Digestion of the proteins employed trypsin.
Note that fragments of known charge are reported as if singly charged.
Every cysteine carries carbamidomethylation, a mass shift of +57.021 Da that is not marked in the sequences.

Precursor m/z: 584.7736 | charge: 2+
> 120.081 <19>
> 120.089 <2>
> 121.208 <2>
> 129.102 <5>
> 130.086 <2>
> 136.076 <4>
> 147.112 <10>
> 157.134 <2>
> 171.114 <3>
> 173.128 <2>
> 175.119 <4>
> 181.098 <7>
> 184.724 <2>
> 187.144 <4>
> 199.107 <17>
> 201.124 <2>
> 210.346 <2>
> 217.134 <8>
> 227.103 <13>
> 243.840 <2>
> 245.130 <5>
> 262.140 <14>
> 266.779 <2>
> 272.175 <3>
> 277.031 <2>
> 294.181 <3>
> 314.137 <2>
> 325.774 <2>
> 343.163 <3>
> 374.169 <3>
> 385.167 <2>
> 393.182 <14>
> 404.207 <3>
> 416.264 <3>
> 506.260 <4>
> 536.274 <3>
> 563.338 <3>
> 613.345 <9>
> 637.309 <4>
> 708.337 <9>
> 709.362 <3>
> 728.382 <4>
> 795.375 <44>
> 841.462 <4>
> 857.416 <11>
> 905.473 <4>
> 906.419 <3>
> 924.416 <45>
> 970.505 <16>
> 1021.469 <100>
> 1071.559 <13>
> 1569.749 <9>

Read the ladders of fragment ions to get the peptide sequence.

Precursor (2+) at m/z 584.7736: neutral mass 1167.533 Da.

y ions in order from the C-terminus, measured from water plus a proton (19.018):
y1 147.112: +128.094 = K
y2 262.140: +115.028 = D
y3 393.182: +131.042 = M
y4 506.260: +113.078 = L/I
y5 637.309: +131.049 = M
y6 708.337: +71.028 = A
y7 795.375: +87.038 = S
y8 924.416: +129.041 = E
y9 1021.469: +97.053 = P
MH+ exceeds the last y ion by 147.07, corresponding to F

In the b series, reading runs from the N-terminus and begins at a proton (1.007):
b2 245.130: +244.123 = tentatively F + P, or L/I + M, order unknown
b3 374.169: +129.039 = E

The matched peptide reads FPESAMIMDK and has a calculated mass of 1167.530 Da. The masses do not tell L from I, so that choice is not read from the ladders.

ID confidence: 99%
Peak annotations:
mz,ion
120.08,F immonium
129.10,y1-H2O
130.09,y1-NH3
147.11,y1
199.11,PE-CO internal
217.13,a2
227.10,PE internal
245.13,b2
262.14,y2
314.14,PES internal
374.17,b3
393.18,y3
506.26,y4
637.31,y5
708.34,y6
795.38,y7
906.42,y8-H2O
924.42,y8
1021.47,y9